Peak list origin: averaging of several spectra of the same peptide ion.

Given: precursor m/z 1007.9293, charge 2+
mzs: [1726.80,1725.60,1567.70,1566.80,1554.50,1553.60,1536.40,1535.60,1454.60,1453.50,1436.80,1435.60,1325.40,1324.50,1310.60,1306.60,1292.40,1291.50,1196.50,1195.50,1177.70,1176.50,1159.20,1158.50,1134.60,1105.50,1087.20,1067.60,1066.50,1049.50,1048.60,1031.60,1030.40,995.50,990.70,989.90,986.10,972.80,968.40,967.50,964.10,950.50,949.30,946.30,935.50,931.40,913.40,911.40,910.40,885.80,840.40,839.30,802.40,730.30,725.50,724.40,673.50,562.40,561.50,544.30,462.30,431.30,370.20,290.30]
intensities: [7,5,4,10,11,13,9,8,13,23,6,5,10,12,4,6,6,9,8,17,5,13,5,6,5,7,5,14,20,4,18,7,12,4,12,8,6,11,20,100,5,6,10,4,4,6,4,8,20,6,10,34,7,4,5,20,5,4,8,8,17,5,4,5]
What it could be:
1. EDGFIEEEVGADYVGDDR (almost certain)
PTMs: none
Intensity explained: 80%
Bonds covered: 13 of 17
Protein match: Transcription elongation factor spt5 (spt5, O13936)
Interpreted peaks: 290.30 y2, 431.30 b4-H2O, 462.30 y4, 544.30 b5-H2O or y5-NH3, 561.50 y5, 724.40 y6, 725.50 y6 isotope, 802.40 b7-H2O, 839.30 y7, 840.40 y7 isotope, 885.80 y16²⁺, 910.40 y8, 911.40 y8 isotope, 931.40 b8-H2O, 949.30 b8, 967.50 y9, 968.40 y9 isotope, 1030.40 b9-H2O, 1031.60 b9-H2O isotope, 1048.60 b9 or y10-H2O, 1066.50 y10, 1067.60 y10 isotope, 1105.50 b10, 1158.50 b11-H2O, 1176.50 b11, 1177.70 b11 isotope, 1195.50 y11, 1196.50 y11 isotope, 1291.50 b12, 1292.40 b12 isotope, 1306.60 y12-H2O, 1324.50 y12, 1325.40 y12 isotope, 1435.60 y13-H2O, 1453.50 y13, 1535.60 b14-H2O, 1536.40 b14-H2O isotope, 1553.60 b14, 1554.50 b14 isotope, 1566.80 y14, 1567.70 y14 isotope, 1725.60 b16

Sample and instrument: The specimen is from Schizosaccharomyces pombe. MS2 fragmentation method: CID. Fragments were measured at unit resolution, so match them within 0.5 m/z.